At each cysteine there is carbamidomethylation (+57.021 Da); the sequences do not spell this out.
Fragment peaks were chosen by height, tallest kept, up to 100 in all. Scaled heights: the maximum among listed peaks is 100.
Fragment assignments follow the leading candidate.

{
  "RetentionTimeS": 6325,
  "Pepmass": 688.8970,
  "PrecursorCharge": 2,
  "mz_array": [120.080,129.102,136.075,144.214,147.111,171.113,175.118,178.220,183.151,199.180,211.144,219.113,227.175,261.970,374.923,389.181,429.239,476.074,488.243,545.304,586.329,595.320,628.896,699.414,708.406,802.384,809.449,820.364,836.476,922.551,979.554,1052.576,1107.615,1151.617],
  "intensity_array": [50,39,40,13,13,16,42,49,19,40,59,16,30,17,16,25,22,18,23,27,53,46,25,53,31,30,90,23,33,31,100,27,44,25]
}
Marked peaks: 136.075 -> Y immonium | 171.113 -> b2 | 175.118 -> y1 | 545.304 -> y10-H2O++ | 595.320 -> y5 | 708.406 -> y6 | 809.449 -> y7 | 979.554 -> y9 | 1107.615 -> y10
Ranking:
* LGVQGLTISGYLR, probability 99%
PTMs: none | Chemical formula: C62H105N17O18 | Precursor mass error: -2.1 ppm | Intensity explained: 37% | Backbone bonds with an ion: 7 of 12 | Source protein: Zinc finger ZZ-type and EF-hand domain-containing protein 1 (ZZEF1, O43149) | Protein positions: 692-704

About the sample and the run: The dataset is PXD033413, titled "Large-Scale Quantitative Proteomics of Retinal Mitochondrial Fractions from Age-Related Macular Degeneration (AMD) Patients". Biological source: Homo sapiens. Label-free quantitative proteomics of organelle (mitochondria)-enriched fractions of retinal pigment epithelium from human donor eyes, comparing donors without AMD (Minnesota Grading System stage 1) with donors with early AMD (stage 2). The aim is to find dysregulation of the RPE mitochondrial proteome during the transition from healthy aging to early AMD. Recorded for this sample: material: retinal pigment epithelium, organelle-enriched fraction; clinical group: early AMD (Minnesota Grading System stage 2). Proteins were cut into peptides with trypsin. The spectra were recorded on Orbitrap Fusion Lumos.